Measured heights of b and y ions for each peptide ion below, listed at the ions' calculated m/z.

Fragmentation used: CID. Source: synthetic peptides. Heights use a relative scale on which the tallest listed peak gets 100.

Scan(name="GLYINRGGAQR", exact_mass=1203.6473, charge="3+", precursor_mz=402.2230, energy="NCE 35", peaks={152.092: (1, "y2++"), 171.113: (9, "b2"), 175.119: (1, "y1"), 187.611: (1, "y3++"), 216.122: (1, "y4++"), 244.632: (1, "y5++"), 303.178: (1, "y2"), 322.683: (1, "y6++"), 334.176: (5, "b3"), 359.206: (3, "b6++"), 374.215: (1, "y3"), 379.704: (13, "y7++"), 387.716: (1, "b7++"), 416.227: (1, "b8++"), 431.236: (1, "y4"), 436.246: (31, "y8++"), 447.260: (2, "b4"), 451.746: (1, "b9++"), 488.258: (3, "y5"), 517.778: (100, "y9++"), 561.303: (1, "b5"), 574.320: (1, "y10++"), 644.359: (1, "y6"), 717.404: (1, "b6"), 758.402: (1, "y7"), 774.426: (1, "b7"), 831.447: (1, "b8"), 902.484: (1, "b9"), 1034.549: (1, "y9")})

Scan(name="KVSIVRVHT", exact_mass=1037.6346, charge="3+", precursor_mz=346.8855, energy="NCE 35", peaks={114.589: (1, "b2++"), 120.066: (18, "y1"), 129.066: (18, "y2++"), 228.171: (2, "b2"), 257.124: (2, "y2"), 264.181: (1, "b5++"), 306.185: (1, "y5++"), 315.203: (1, "b3"), 356.193: (4, "y3"), 362.727: (4, "y6++"), 391.766: (2, "b7++"), 406.243: (85, "y7++"), 428.287: (2, "b4"), 455.777: (100, "y8++"), 460.295: (47, "b8++"), 512.294: (2, "y4"), 527.355: (1, "b5"), 611.362: (4, "y5"), 724.446: (2, "y6"), 782.525: (1, "b7"), 811.478: (1, "y7")})

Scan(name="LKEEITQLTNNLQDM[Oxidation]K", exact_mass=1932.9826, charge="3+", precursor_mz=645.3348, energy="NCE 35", peaks={205.091: (4, "y3++"), 242.186: (19, "b2"), 269.121: (2, "y4++"), 294.148: (28, "y2"), 307.181: (2, "b5++"), 325.663: (4, "y5++"), 357.705: (3, "b6++"), 371.229: (4, "b3"), 382.684: (7, "y6++"), 409.175: (51, "y3"), 421.735: (8, "b7++"), 439.705: (13, "y7++"), 478.277: (28, "b8++"), 490.229: (35, "y8++"), 500.271: (39, "b4"), 528.800: (31, "b9++"), 537.234: (67, "y4"), 585.822: (11, "b10++"), 610.801: (29, "y10++"), 613.356: (100, "b5"), 650.318: (6, "y5"), 661.324: (47, "y11++"), 699.385: (43, "b12++"), 714.403: (26, "b6"), 717.867: (8, "y12++"), 763.415: (44, "b13++"), 764.361: (40, "y6"), 782.388: (3, "y13++"), 820.928: (60, "b14++"), 842.462: (39, "b7"), 846.909: (19, "y14++"), 878.404: (66, "y7"), 894.446: (20, "b15++"), 910.957: (3, "y15++"), 955.546: (32, "b8"), 979.451: (33, "y8"), 1056.594: (9, "b9"), 1092.535: (10, "y9"), 1170.636: (6, "b10"), 1284.679: (5, "b11"), 1397.763: (1, "b12")})